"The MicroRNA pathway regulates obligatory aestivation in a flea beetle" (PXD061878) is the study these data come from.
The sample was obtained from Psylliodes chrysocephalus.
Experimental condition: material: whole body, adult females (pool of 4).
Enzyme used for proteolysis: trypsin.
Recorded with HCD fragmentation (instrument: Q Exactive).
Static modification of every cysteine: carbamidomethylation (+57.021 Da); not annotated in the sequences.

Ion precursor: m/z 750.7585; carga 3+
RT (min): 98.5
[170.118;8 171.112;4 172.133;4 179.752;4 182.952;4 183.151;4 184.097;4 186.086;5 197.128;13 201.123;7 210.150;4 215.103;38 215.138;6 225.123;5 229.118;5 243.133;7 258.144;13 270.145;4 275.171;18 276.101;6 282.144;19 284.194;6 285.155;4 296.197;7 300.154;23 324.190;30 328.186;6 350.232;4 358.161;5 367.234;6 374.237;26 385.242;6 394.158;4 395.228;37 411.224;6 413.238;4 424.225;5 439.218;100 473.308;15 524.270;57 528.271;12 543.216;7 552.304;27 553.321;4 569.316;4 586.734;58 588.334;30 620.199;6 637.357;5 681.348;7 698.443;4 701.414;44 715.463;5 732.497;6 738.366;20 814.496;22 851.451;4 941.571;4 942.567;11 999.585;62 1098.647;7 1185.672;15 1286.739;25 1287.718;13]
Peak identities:
* 275.171 = y(2)
* 374.237 = y(3)
* 473.308 = y(4)
* 588.334 = y(5)
* 701.414 = y(6)
* 814.496 = y(7)
* 942.567 = y(8)
* 999.585 = y(9)
* 1098.647 = y(10)
* 1185.672 = y(11)
* 1286.739 = y(12)
* 225.123 = b(2)
* 324.190 = b(3)
* 439.218 = b(4)
* 552.304 = b(5)
* 681.348 = b(6)
* 738.366 = b(7)
* 851.451 = b(8)
* 258.144 = y(2)-NH3
* 197.128 = a(2)
* 296.197 = a(3)
* 411.224 = a(4)
* 171.112 = internal-GL
* 186.086 = internal-GQ
* 201.123 = internal-DL-CO
* 215.103 = internal-VD
* 215.138 = internal-IT
* 229.118 = internal-DL
* 243.133 = internal-LE
* 282.144 = internal-LEG-H2O
* 284.194 = internal-GLI
* 285.155 = internal-VGQ
* 300.154 = internal-LEG
* 328.186 = internal-IVD
* 358.161 = internal-DLE
* 385.242 = internal-GLIT
* 413.238 = internal-LEGL
Proposed sequence: (-17.03)-QIVDLEGLITSVGQLIDVVQK
Chance of being right: 0.99
Formula: C101H172N24O33 | Calculated monoisotopic mass: 2249.2519 Da | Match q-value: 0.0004 | Source protein: Vitellogenin (PSYICH_LOCUS4178, A0A9P0GBI9) | Position in protein: 791-811 | Measured neutral mass: 2249.254 Da